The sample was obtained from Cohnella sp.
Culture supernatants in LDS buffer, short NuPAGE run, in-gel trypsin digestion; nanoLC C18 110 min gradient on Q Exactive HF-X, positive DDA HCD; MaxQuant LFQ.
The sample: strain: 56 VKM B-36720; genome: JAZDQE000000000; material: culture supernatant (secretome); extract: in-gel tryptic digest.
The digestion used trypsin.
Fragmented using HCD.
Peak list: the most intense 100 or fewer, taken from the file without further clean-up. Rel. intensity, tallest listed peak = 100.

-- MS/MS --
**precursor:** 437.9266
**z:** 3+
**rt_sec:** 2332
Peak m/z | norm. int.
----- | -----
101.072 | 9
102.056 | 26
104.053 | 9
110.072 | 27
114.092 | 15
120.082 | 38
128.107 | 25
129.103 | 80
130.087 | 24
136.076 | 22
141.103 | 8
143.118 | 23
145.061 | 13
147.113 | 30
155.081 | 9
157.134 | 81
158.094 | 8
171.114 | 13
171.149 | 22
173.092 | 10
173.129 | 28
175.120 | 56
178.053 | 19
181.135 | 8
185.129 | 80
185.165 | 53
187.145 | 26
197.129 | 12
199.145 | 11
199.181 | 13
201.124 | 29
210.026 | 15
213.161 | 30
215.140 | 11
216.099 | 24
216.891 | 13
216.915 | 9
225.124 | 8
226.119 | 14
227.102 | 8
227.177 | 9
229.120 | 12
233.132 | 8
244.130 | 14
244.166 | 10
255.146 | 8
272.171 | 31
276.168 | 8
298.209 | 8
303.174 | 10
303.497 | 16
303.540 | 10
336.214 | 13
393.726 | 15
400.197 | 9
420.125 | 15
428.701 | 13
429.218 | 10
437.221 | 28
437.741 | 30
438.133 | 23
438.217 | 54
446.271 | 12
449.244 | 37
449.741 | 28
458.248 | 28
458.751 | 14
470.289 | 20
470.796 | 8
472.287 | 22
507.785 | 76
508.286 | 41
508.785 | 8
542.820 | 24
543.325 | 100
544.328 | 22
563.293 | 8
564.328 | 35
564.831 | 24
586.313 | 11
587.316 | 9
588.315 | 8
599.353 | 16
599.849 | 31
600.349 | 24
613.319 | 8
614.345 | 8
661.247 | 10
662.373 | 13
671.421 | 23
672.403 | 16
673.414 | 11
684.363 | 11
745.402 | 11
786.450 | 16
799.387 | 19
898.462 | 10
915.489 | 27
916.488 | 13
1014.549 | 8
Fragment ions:
175.120: y1
276.168: y2
446.271: y4
543.325: y5
272.171: y5 2+
671.421: y6
336.214: y6 2+
786.450: y7
393.726: y7 2+
915.489: y8
458.248: y8 2+
1014.549: y9
507.785: y9 2+
564.328: y10 2+
599.849: y11 2+
185.129: b2
298.209: b3
158.094: y1-NH3
898.462: y8-NH3
449.244: y8-H2O 2+
157.134: a2
102.056: Imm-E
458.751: y8 2+ 13C
508.286: y9 2+ 13C
508.785: y9 2+ 13C2
544.328: y5 13C
564.831: y10 2+ 13C
600.349: y11 2+ 13C
916.488: y8 13C
Possible sequences:
  LAIVEDKPGITR [confident, 99%]
Chemical formula: C58H102N16O18; Explained intensity: 41%; Bond coverage: 10 of 11; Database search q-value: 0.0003; Source protein: GTPase Der (der, A0ABT6THY6); Order not shown by the fragments: G9-I10